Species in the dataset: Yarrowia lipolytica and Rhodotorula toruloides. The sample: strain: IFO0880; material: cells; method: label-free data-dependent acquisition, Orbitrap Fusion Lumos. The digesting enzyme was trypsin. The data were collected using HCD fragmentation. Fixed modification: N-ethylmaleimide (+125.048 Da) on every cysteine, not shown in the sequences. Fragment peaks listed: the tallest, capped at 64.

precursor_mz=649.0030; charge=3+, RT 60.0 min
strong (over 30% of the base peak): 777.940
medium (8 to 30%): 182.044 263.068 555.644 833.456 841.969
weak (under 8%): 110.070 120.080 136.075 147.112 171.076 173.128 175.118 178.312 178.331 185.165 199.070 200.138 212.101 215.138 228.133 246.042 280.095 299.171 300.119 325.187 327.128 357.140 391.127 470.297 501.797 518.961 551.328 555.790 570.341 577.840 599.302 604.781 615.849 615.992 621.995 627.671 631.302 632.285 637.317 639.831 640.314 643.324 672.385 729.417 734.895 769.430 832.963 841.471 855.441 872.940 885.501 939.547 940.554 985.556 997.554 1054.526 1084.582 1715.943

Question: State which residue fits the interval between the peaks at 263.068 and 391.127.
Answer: It works out to 128.059, which fits glutamine (Q) (residue mass 128.059).

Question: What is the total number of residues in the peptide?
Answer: A total of 16 residues.

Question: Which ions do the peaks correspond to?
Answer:
  175.118 y(1)
  570.341 y(5)
  501.797 y(8)^2+
  551.328 y(9)^2+
  615.849 y(10)^2+
  672.385 y(11)^2+
  729.417 y(12)^2+
  777.940 y(13)^2+
  518.961 y(13)^3+
  841.969 y(14)^2+
  263.068 b(2)
  391.127 b(3)
  985.556 y(8)-NH3
  769.430 y(13)-NH3^2+
  832.963 y(14)-H2O^2+
  833.456 y(14)-NH3^2+
  199.070 b(2)-CH4SO
  327.128 b(3)-CH4SO
  627.671 precursor-CH4SO^3+
  643.324 precursor-NH3^3+
  200.138 int NL-CO
  212.101 int PN
  228.133 int NL
  299.171 int NAI
  325.187 int PNL
  136.075 Y immonium

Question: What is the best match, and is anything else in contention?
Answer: DM(ox)QPNLEVIYRPNAIR (99%)